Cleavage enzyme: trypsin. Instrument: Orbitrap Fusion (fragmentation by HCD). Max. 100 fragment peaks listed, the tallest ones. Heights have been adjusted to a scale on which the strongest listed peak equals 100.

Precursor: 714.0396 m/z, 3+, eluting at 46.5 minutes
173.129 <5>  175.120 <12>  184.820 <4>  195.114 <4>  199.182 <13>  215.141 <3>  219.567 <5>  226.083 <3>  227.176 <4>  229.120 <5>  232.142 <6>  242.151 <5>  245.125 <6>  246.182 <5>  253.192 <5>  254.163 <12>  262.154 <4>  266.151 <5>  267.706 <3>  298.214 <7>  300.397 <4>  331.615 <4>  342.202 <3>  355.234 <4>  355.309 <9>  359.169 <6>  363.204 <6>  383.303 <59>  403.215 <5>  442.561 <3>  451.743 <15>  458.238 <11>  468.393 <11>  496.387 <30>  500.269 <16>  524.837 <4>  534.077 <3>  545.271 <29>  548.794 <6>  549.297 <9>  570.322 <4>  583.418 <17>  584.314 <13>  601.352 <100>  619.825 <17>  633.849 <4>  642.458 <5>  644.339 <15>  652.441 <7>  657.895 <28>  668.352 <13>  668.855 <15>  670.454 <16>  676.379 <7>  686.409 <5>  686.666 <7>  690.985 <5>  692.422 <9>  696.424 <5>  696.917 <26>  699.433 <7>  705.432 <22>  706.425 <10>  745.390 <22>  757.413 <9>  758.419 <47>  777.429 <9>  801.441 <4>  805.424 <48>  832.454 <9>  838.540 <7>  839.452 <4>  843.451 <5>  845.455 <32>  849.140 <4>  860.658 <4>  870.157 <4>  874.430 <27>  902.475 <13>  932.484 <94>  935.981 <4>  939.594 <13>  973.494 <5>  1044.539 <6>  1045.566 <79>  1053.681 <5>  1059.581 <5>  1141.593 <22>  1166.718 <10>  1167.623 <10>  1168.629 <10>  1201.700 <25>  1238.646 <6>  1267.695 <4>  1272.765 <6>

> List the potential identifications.
PRPPVEEPPPAVETVSPEGR (99%)

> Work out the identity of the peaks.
{"y1": 175.120, "y2": 232.142, "b2": 254.163, "internal-PPA": 266.151, "internal-PPPA": 363.204, "b7^2": 403.215, "b8^2": 451.743, "y4": 458.238, "b9^2": 500.269, "y5": 545.271, "b10^2": 548.794, "b11^2": 584.314, "y12^2": 619.825, "b12^2": 633.849, "y6": 644.339, "y13^2": 668.352, "y13^2 13C": 668.855, "b6": 676.379, "y7": 745.390, "a7": 777.429, "b7": 805.424, "y8": 874.430, "b8": 902.475, "y9": 973.494, "y10": 1044.539, "y11": 1141.593, "b11": 1167.623, "b11 13C": 1168.629, "y12": 1238.646}

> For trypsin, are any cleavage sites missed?
No, none.

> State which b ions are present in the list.
b2, b6, b7, b8, b9, b10, b11 and b12.